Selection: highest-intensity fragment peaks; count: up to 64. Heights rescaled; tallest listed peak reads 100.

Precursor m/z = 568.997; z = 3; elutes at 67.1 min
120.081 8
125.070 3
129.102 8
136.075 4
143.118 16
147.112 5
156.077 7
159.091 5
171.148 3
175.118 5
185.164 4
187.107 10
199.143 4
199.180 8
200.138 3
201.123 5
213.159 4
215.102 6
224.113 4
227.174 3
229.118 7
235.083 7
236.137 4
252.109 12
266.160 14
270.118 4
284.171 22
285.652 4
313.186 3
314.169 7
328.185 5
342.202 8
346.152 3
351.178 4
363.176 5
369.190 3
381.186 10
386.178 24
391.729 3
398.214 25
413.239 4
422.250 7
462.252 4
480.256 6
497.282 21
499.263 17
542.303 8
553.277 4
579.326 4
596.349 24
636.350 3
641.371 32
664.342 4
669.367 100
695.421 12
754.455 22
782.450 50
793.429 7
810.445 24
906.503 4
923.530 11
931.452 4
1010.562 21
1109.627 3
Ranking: {"RNDIAVLLDVVVNHK": 0.99}
Modified residues: none
Chemical formula: C75H129N23O22
Calculated monoisotopic mass: 1703.9683 Da
Matched intensity: 83%
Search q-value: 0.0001
Organism: Escherichia coli
Precursor neutral mass: 1703.969 Da
Assignments:
y(1)-H2O+ 129.10
y(1)+ 147.11
int(VV-CO) 171.15
int(VL-CO) 185.16
int(DV-CO) 187.11
int(VV) 199.14
int(LL-CO) 199.18
int(DI-CO) 201.12
int(VL) 213.16
int(DV) 215.10
int(NH-CO) 224.11
int(LL) 227.17
int(DI) 229.12
int(NH) 252.11
y(2)-H2O+ 266.16
y(2)+ 284.17
b(5)++ 285.65
int(VVN) 313.19
int(DVV) 314.17
int(LDV) 328.19
int(LLD) 342.20
int(VNH) 351.18
y(3)-NH3+ 381.19
b(3)+ 386.18
b(7)++ 391.73
y(3)+ 398.21
int(DVVV) 413.24
y(4)-NH3+ 480.26
y(4)+ 497.28
b(4)+ 499.26
b(5)-NH3+ 553.28
y(5)-NH3+ 579.33
y(5)+ 596.35
a(6)+ 641.37
b(6)+ 669.37
y(6)+ 695.42
a(7)+ 754.46
b(7)+ 782.45
y(7)+ 810.45
y(8)-NH3+ 906.50
y(8)+ 923.53
b(9)+ 1010.56
b(10)+ 1109.63

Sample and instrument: Taxon: Escherichia coli. Protein cleavage by trypsin. Acquisition: HCD on Q Exactive.